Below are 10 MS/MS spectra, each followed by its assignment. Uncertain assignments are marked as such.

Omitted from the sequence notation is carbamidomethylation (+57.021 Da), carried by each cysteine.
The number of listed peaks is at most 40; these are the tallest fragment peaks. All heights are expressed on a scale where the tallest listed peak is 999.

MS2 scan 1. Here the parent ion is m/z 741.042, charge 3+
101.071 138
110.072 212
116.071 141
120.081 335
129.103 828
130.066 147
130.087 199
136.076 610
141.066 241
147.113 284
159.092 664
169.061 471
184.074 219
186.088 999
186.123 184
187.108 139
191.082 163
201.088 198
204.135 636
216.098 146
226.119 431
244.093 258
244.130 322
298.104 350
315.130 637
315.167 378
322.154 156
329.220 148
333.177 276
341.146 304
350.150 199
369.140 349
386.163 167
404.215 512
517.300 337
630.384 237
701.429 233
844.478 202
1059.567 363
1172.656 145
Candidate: ANEAYWADKISQE(me)ALLAEGK (confidence 0.90)
Modifications: methylation on E13 | Organism: Neurospora crassa
Fragment assignments:
101.071,Imm-Q
129.103,y1-H2O
130.087,y1-NH3
136.076,Imm-Y
147.113,y1
159.092,Imm-W
169.061,b2-NH3
186.088,b2
186.123,y2-H2O
187.108,y2-NH3
201.088,int(EA)
204.135,y2
216.098,int(SQ)
244.093,int(NE)
244.130,int(DK)
298.104,b3-NH3
315.130,b3
315.167,y3-H2O
322.154,int(YW-CO)
329.220,int(KIS)
333.177,y3
350.150,int(YW)
369.140,b4-NH3
404.215,y4
517.300,y5
630.384,y6
844.478,y8
1059.567,y10
1172.656,y11

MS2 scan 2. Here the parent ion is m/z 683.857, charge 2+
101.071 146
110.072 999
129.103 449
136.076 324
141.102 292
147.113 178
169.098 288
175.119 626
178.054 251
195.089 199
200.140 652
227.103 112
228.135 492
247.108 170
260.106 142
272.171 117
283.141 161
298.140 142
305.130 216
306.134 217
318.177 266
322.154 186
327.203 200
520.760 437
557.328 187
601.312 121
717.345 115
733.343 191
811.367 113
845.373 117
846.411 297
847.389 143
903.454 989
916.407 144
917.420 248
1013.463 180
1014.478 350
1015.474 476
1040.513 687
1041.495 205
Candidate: NLVHGLTANEE(me)R (confidence 0.80); or NLVHGLTANE(me)ER (confidence 0.05)
Same sequence; the site is what is uncertain.
Organism: Neurospora crassa
Fragment assignments (first sequence):
110.072,Imm-H
175.119,y1
195.089,int(HG)
200.140,a2
228.135,b2
318.177,y2
327.203,b3
520.760,y9++
733.343,y6
903.454,y8
1040.513,y9

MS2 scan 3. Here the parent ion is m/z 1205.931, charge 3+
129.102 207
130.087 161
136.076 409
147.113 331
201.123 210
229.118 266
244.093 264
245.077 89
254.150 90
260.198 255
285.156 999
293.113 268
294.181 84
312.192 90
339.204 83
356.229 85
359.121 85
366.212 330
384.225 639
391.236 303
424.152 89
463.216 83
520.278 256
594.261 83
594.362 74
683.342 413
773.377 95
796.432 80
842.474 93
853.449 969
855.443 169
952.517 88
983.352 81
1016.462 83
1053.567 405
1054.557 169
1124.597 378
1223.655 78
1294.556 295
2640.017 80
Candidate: QGVVPLTFANEQDYDLIDAGDEVATVGLYEMLK isolated at M+2 (confidence 0.80); or QGVVPLTFAN(deam)EQDYDLIDAGDEVATVGLYEMLK isolated at M+1 (confidence 0.05)
Deamidation and a 13C precursor both add about 1 Da.
Organism: Neurospora crassa
Fragment assignments (first sequence):
129.102,y1-H2O
130.087,y1-NH3
136.076,Imm-Y
147.113,y1
201.123,int(TV)
229.118,int(DL)
244.093,int(NE)
245.077,int(DE)
260.198,y2
285.156,b3
293.113,int(YE)
294.181,int(PLT-H2O)
312.192,int(PLT)
356.229,a4
359.121,int(DAGD)
366.212,b4-H2O
384.225,b4
391.236,y3
424.152,int(YEM)
463.216,int(GLYE)
520.278,y4
594.362,b6
683.342,y5
796.432,y6
842.474,b8
853.449,y7
952.517,y8
1053.567,y9
1124.597,y10
1223.655,y11

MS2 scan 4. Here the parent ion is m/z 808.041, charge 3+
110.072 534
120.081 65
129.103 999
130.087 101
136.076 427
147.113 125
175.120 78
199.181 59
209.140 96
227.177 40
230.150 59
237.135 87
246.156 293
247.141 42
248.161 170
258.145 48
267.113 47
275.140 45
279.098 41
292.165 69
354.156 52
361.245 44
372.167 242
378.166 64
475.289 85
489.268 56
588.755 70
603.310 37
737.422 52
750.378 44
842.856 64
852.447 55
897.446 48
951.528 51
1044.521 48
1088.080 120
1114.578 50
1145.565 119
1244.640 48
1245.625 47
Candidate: YKDECTIEHMYVDYVNITK isolated at M+1 (confidence 0.99)
Modifications: only the fixed ones | Organism: Neurospora crassa
Fragment assignments:
110.072,Imm-H
129.103,y1-H2O
130.087,y1-NH3
136.076,Imm-Y
147.113,y1
230.150,y2-H2O
248.161,y2
275.140,b2-NH3
279.098,int(DY)
292.165,b2
361.245,y3
378.166,int(YVD)
475.289,y4
588.755,b9++
737.422,y6
842.856,b13++
852.447,y7
1114.578,y9
1245.625,y10

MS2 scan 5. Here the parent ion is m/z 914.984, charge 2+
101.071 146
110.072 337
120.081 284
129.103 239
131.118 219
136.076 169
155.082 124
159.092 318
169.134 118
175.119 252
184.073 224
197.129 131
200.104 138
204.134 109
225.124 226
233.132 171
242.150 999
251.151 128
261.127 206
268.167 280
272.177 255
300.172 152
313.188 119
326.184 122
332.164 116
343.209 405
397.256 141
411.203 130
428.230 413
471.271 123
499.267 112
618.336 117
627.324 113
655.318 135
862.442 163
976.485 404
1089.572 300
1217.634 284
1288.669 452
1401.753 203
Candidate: IQWLAQLNTE(me)FQPAR (confidence 0.90)
Modifications: methylation on E10 | Organism: Neurospora crassa
Fragment assignments:
101.071,Imm-Q
120.081,Imm-F
159.092,Imm-W
175.119,y1
200.104,int(AQ)
225.124,b2-NH3
242.150,b2
272.177,int(WL-CO)
300.172,int(WL)
313.188,int(LAQ)
326.184,y3-NH3
343.209,y3
411.203,b3-NH3
428.230,b3
471.271,y4
499.267,int(QWLA)
618.336,y5
862.442,y7
976.485,y8
1089.572,y9
1217.634,y10
1288.669,y11
1401.753,y12

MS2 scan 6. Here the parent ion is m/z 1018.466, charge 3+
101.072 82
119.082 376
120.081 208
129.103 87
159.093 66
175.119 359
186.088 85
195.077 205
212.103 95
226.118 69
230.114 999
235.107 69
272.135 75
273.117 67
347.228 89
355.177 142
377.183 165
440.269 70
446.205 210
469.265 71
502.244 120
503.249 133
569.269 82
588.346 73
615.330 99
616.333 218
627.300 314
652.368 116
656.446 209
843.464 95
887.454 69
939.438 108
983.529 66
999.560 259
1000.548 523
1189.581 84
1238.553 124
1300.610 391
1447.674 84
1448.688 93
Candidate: TQFSIGGGQDMAQFEHEHLGDDFSASLK isolated at M+1 (confidence 0.90)
Modifications: none | Organism: Neurospora crassa
Fragment assignments:
101.072,Imm-Q
120.081,Imm-F
129.103,y1-H2O
212.103,b2-H2O
230.114,b2
347.228,y3
377.183,b3
446.205,b4-H2O
652.368,y6
939.438,y9
1189.581,y11
1238.553,y23++
1300.610,y12-H2O

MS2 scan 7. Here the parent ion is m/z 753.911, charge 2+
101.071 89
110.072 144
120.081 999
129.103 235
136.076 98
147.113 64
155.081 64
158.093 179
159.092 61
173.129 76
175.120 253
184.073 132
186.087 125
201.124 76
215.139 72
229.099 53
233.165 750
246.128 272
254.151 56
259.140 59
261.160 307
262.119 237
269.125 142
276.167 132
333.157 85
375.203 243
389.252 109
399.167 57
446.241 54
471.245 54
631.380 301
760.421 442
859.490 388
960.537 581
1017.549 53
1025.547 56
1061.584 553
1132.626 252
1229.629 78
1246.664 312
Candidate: no reliable match

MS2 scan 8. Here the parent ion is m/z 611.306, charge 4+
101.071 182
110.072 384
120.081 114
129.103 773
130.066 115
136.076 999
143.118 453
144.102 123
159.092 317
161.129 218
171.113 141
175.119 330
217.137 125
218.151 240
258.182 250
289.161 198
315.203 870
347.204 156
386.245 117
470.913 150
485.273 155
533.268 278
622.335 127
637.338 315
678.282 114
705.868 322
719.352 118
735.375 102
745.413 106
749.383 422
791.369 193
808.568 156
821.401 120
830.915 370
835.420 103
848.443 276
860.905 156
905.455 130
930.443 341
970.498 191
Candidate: KLGADHVINYREDPNWGETAR isolated at M+1 (confidence 0.90)
Modifications: none | Organism: Neurospora crassa
Fragment assignments:
110.072,Imm-H
136.076,Imm-Y
159.092,Imm-W
175.119,y1
347.204,y3
485.273,b5
533.268,y5
622.335,b6
719.352,y6
860.905,y14++
930.443,y8

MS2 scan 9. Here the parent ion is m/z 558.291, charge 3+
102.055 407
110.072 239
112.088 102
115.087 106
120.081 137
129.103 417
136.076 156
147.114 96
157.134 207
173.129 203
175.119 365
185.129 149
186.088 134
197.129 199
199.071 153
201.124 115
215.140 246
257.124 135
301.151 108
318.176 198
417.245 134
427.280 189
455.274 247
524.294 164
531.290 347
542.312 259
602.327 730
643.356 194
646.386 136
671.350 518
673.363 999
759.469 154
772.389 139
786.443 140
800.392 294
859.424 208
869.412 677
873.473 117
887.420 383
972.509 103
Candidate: RANLSEESLAANVE(me)R (confidence 0.90)
Modifications: methylation on E14 | Organism: Neurospora crassa
Fragment assignments:
102.055,Imm-E
112.088,Imm-R-NH3
157.134,int(LA-CO)
173.129,int(LS-CO)
175.119,y1
185.129,int(LA)
186.088,int(AN)
201.124,int(LS)
257.124,int(AAN)
301.151,y2-NH3
318.176,y2
417.245,y3
427.280,a4
455.274,b4
524.294,b5-H2O
531.290,y4
542.312,b5
602.327,y5
643.356,a6
671.350,b6
673.363,y6
786.443,y7
800.392,b7
859.424,a8
869.412,b8-H2O
873.473,y8
887.420,b8

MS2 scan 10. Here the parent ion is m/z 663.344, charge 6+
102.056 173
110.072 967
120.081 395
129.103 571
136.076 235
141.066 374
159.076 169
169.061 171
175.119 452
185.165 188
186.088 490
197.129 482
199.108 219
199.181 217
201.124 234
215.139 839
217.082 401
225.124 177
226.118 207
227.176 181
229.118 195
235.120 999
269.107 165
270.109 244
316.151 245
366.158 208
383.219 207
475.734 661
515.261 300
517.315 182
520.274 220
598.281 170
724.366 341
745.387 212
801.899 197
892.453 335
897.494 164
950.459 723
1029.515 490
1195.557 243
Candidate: ELASEVLPHMPTAVDKPTLEHIGTVIGSTPEGFHAHR isolated at M+1 (confidence 0.60)
Fragment assignments:
102.056,a1
110.072,Imm-H
120.081,Imm-F
141.066,int(AS-H2O)
159.076,int(AS)
175.119,y1
199.108,int(PT)
201.124,int(TV)
215.139,a2
217.082,int(SE)
225.124,b2-H2O
229.118,int(EV)
235.120,int(PH)
269.107,int(HM)
316.151,int(SEV)
366.158,int(PHM)
383.219,y3
475.734,y8++
520.274,y4
598.281,y11++
724.366,y6
950.459,y8
1029.515,y19++
1195.557,y11

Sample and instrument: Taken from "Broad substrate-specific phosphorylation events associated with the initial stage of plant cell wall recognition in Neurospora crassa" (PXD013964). Sample origin: Neurospora crassa. The sample: strain: FGSC 2489; genotype: wild type; medium: Vogel's salts, pre-grown on 2% sucrose; treatment: D-galacturonic acid + L-rhamnose; dose: 1 mM each; time: 2 minute. Protein digestion was performed with trypsin. Instrument of acquisition: Q Exactive.